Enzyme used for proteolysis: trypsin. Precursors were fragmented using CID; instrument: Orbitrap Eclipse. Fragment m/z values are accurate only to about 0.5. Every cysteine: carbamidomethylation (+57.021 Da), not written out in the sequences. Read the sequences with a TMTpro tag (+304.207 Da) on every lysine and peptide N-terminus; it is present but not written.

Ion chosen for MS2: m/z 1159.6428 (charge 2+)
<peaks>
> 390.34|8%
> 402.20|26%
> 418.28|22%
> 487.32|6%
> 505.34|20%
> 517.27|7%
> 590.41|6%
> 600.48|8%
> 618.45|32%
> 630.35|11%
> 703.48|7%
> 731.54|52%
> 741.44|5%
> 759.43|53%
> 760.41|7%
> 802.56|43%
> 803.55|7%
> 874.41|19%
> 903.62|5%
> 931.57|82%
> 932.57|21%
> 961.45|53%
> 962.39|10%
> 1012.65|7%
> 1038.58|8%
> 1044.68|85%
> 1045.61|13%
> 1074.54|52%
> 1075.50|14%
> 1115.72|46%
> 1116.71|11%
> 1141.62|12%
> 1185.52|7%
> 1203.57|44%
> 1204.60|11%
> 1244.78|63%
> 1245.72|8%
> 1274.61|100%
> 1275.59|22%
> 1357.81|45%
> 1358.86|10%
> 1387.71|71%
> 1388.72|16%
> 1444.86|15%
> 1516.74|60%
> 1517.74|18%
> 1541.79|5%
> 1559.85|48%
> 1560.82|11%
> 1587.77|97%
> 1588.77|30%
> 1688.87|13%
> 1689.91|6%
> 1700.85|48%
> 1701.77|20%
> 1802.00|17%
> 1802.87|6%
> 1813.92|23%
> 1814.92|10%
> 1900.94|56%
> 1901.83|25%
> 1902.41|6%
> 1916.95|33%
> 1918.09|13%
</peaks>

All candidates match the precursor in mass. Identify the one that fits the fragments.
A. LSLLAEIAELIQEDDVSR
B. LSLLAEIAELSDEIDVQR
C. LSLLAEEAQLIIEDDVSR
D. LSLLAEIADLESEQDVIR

Select B (LSLLAEIAELSDEIDVQR).

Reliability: firm, 99%
Assignments:
390.34  a1
402.20  y3
418.28  b1
487.32  b2-H2O
505.34  b2
517.27  y4
590.41  a3
600.48  b3-H2O
618.45  b3
630.35  y5
703.48  a4
731.54  b4
741.44  y6-H2O
759.43  y6
760.41  y6 M+1
802.56  b5
803.55  b5 M+1
874.41  y7
903.62  a6
931.57  b6
932.57  b6 M+1
961.45  y8
962.39  y8 M+1
1044.68  b7
1045.61  b7 M+1
1074.54  y9
1075.50  y9 M+1
1115.72  b8
1116.71  b8 M+1
1185.52  y10-H2O
1203.57  y10
1204.60  y10 M+1
1244.78  b9
1245.72  b9 M+1
1274.61  y11
1275.59  y11 M+1
1357.81  b10
1358.86  b10 M+1
1387.71  y12
1388.72  y12 M+1
1444.86  b11
1516.74  y13
1517.74  y13 M+1
1541.79  b12-H2O
1559.85  b12
1560.82  b12 M+1
1587.77  y14
1588.77  y14 M+1
1688.87  b13
1689.91  b13 M+1
1700.85  y15
1701.77  y15 M+1
1802.00  b14
1802.87  b14 M+1
1813.92  y16
1814.92  y16 M+1
1900.94  y17
1901.83  y17 M+1
1916.95  b15
1918.09  b15 M+1